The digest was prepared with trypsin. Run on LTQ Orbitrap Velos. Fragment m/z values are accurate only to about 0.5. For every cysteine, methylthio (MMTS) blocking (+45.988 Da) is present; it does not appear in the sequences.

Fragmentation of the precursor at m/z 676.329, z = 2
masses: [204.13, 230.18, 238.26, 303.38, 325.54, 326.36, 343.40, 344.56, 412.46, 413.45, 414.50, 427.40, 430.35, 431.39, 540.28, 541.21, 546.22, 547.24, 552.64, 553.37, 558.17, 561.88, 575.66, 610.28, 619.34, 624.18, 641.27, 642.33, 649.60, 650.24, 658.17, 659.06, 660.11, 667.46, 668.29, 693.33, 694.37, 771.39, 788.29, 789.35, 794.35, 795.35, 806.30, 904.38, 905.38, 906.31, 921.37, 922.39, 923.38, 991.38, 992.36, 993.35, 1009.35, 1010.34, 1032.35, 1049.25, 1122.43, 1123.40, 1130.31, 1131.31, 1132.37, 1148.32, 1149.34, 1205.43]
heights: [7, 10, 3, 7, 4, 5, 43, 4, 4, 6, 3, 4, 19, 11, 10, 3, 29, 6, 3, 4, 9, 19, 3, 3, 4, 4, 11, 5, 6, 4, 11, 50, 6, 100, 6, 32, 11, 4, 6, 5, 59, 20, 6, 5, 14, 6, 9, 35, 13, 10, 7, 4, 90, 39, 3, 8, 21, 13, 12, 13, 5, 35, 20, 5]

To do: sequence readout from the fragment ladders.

Neutral mass 1350.643 Da (precursor m/z 676.329, 2+).

Beginning at water plus a proton (19.018), read the y ions from the C-terminus:
y2 204.13: +185.11 = possibly A + N, or G + K/Q
y 546.22: +342.09 = possibly R + W
y 693.33: +147.11 = F
y 794.35: +101.02 = T
y 922.39: +128.04 = K/Q
y 1009.35: +86.96 = S
y 1122.43: +113.08 = L/I
Mass difference, last y ion to MH+: 229.22 = possibly D + N, or K/Q + T

Beginning at a proton (1.007), read the b ions from the N-terminus:
b2 230.18: +229.17 = possibly D + N, or K/Q + T
b4 430.35: +200.17 = possibly A + E, or L/I + S, or T + V
b5 558.17: +127.82 = K/Q
b6 659.06: +100.89 = T
b7 806.30: +147.24 = F
b8 921.37: +115.07 = D
b9 1049.25: +127.88 = K/Q
b10 1148.32: +99.07 = V
b11 1205.43: +57.11 = G
Beyond the last b ion, up to the whole peptide (MH+, less water): 128.21 = K/Q

These steps get as far as <229.17>LS(K/Q)TFD(K/Q)VG(K/Q), leaving the gaps open. Read L as L or I.

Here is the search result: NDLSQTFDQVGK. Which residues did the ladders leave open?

ND weighs 229.070, for the gap of 229.17.
The peptide's calculated mass is 1350.642 Da.

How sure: 99%
Matched peaks:
204.13  y2
230.18  b2
430.35  b4
540.28  b5-H2O
546.22  y5
547.24  y5 M+1
558.17  b5
561.88  y10 2+
619.34  y11 2+
641.27  b6-H2O
659.06  b6
660.11  b6 M+1
667.46  prec-H2O 2+
693.33  y6
694.37  y6 M+1
788.29  b7-H2O
794.35  y7
795.35  y7 M+1
806.30  b7
905.38  y8-NH3
906.31  y8-NH3 M+1
921.37  b8
922.39  y8
923.38  y8 M+1
991.38  y9-H2O
1009.35  y9
1010.34  y9 M+1
1032.35  b9-NH3
1049.25  b9
1122.43  y10
1123.40  y10 M+1
1130.31  b10-H2O
1131.31  b10-NH3
1132.37  b10-NH3 M+1
1148.32  b10
1149.34  b10 M+1
1205.43  b11